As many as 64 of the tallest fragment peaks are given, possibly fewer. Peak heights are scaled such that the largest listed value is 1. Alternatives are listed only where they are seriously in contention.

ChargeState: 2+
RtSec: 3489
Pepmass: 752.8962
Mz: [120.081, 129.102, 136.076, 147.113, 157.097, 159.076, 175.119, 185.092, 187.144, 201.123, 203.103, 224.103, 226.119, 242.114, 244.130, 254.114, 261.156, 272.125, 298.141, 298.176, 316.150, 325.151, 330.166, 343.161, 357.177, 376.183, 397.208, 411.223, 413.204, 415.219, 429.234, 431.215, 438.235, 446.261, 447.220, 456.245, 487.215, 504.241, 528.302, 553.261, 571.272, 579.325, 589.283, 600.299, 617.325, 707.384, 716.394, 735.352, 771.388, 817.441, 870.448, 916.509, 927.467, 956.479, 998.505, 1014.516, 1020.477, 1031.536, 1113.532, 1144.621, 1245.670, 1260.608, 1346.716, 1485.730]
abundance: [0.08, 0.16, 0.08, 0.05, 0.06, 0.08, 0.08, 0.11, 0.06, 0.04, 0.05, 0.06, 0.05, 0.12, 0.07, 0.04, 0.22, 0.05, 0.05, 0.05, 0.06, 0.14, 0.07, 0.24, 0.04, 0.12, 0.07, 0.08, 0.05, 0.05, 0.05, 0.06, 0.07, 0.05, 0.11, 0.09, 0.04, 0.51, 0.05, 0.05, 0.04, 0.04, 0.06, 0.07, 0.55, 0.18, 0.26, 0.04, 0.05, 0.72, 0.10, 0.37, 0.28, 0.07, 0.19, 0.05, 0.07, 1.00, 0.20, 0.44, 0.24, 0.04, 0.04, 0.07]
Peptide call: ASTTLDVTVLGADNK - firm
Mods: none | Formula: C63H109N17O25 | Monoisotopic mass: 1503.7781 Da | Precursor error: -0.1 ppm | Backbone bonds with an ion: 13 of 14
Explained peaks: 129.102 [y1-H2O]; 147.113 [y1]; 159.076 [b2]; 185.092 [internal TT-H2O]; 201.123 [internal VT]; 203.103 [internal TT]; 242.114 [b3-H2O]; 244.130 [y2-NH3]; 261.156 [y2]; 298.141 [internal DVT-H2O]; 316.150 [internal DVT]; 330.166 [internal TLD]; 343.161 [b4-H2O]; 357.177 [internal LGAD]; 376.183 [y3]; 415.219 [internal DVTV]; 429.234 [internal TLDV]; 431.215 [internal TTLD]; 447.220 [y4]; 456.245 [b5-H2O]; 487.215 [y5-NH3]; 504.241 [y5]; 571.272 [b6-H2O]; 589.283 [b6]; 600.299 [y6-NH3]; 617.325 [y6]; 716.394 [y7]; 771.388 [b8-H2O]; 817.441 [y8]; 916.509 [y9]; 1014.516 [y10-NH3]; 1031.536 [y10]; 1144.621 [y11]; 1245.670 [y12]; 1346.716 [y13]

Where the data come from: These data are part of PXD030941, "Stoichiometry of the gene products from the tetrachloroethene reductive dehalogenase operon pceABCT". For digestion, trypsin was used. Which instrument? Orbitrap Exploris 480.